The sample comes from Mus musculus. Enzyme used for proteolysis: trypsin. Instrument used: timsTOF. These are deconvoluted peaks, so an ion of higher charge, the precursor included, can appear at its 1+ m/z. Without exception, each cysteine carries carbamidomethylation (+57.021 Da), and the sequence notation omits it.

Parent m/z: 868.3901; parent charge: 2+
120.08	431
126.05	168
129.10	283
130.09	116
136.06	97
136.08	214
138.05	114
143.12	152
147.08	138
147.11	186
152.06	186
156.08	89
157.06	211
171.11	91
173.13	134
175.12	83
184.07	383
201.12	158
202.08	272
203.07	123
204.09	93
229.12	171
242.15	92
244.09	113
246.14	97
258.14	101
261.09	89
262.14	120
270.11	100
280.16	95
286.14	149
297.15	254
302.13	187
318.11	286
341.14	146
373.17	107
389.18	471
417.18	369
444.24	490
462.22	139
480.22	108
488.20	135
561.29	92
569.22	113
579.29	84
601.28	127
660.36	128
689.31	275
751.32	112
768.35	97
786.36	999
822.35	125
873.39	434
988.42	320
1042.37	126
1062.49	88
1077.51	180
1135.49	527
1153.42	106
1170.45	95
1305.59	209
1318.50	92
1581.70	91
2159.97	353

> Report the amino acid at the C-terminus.
Lysine, symbol K.

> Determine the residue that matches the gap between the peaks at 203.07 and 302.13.
A difference of 99.06 is observed; it matches valine (V), residue mass 99.07.

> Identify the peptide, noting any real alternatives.
SDVEGLFDSPPGSDDAK
Certainty: 99%
Alternative assignments: none close

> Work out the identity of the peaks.
Imm-F 120.08, y1-H2O+ 129.10, y1-NH3+ 130.09, y1+ 147.11, y2-NH3+ 201.12, b2+ 203.07, internal-VEG 286.14, b3+ 302.13, b5+ 488.20, internal-PPGSDD 569.22, b6+ 601.28, y7+ 689.31, y8-H2O+ 768.35, y8+ 786.36, y9+ 873.39, y10+ 988.42, y11+ 1135.49, y13+ 1305.59

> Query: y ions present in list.
y1, y7, y8, y9, y10, y11 and y13.

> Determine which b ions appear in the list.
b2, b3, b5 and b6.

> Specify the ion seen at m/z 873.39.
That's y9+ at m/z 873.39, in other words the last 9 residues (SPPGSDDAK), charge 1+.